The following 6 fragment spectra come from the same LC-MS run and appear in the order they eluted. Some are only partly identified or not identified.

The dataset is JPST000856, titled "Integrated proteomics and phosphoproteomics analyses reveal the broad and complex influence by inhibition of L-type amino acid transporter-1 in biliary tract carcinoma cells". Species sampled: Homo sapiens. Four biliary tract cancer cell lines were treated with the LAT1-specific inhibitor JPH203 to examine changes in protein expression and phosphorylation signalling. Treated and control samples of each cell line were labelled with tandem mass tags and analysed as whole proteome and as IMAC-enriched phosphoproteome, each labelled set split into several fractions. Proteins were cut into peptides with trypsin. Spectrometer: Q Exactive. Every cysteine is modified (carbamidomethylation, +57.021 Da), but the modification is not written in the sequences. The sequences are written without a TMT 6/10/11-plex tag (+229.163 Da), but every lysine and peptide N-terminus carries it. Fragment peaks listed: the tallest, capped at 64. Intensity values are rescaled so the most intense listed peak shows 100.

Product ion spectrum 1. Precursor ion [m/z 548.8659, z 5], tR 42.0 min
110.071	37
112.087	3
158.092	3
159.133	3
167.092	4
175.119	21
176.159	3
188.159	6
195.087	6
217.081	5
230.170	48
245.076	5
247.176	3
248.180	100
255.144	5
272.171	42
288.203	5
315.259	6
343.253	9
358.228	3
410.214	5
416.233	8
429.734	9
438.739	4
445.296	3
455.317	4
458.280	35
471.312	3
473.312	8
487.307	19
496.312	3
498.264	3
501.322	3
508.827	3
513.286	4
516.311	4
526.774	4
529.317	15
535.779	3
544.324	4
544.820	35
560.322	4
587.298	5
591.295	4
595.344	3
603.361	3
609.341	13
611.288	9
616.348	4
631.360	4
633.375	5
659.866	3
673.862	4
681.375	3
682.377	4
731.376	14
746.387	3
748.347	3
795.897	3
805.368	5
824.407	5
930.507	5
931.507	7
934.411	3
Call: no reliable match

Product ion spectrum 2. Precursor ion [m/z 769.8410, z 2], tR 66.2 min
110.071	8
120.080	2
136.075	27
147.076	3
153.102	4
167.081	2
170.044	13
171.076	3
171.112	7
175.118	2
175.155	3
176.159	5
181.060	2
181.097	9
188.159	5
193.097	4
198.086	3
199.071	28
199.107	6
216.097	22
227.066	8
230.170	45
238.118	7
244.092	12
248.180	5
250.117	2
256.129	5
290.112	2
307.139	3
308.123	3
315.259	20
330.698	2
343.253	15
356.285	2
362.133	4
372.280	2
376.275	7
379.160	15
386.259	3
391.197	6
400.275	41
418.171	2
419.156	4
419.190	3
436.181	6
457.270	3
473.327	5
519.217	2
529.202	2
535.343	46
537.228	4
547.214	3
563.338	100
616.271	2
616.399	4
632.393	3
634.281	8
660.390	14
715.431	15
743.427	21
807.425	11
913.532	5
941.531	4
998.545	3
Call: unknown

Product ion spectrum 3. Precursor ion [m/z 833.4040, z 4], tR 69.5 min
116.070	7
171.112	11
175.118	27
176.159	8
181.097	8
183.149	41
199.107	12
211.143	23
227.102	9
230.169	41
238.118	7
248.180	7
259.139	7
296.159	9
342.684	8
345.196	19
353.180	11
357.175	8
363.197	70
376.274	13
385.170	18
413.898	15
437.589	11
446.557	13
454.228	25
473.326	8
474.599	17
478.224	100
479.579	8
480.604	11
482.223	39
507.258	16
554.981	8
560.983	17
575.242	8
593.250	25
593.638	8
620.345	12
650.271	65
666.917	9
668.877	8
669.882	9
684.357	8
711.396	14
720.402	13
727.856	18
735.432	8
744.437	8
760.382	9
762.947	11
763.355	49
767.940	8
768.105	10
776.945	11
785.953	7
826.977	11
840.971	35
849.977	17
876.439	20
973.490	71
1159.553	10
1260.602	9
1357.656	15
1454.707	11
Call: no reliable match

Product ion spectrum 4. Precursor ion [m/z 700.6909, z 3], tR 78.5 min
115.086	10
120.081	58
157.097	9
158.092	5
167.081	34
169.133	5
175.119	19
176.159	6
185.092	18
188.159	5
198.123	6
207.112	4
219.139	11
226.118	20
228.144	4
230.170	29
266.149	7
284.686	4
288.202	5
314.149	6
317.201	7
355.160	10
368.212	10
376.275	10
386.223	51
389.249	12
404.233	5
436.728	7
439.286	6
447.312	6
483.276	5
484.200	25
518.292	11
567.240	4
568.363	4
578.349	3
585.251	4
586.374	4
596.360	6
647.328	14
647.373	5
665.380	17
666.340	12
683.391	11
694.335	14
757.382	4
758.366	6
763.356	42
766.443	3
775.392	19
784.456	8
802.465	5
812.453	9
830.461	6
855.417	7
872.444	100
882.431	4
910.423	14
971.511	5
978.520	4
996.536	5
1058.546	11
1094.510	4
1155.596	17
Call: unassigned

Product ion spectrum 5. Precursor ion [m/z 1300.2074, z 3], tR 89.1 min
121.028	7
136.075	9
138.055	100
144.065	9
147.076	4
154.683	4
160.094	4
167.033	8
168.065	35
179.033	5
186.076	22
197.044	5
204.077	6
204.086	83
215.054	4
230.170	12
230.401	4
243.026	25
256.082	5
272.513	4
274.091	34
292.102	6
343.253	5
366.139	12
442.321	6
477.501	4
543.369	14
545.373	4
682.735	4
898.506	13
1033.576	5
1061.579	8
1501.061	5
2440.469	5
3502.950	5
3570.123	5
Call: no reliable match

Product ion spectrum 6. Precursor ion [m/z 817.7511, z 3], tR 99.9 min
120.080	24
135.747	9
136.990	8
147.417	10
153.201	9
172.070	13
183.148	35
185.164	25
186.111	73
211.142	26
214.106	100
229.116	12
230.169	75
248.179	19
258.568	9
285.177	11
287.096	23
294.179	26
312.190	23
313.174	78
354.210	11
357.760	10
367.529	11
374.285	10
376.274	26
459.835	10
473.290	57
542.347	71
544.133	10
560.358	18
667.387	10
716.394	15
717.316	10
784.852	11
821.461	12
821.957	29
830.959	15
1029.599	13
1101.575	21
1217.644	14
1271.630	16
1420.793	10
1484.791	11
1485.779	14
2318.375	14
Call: not identified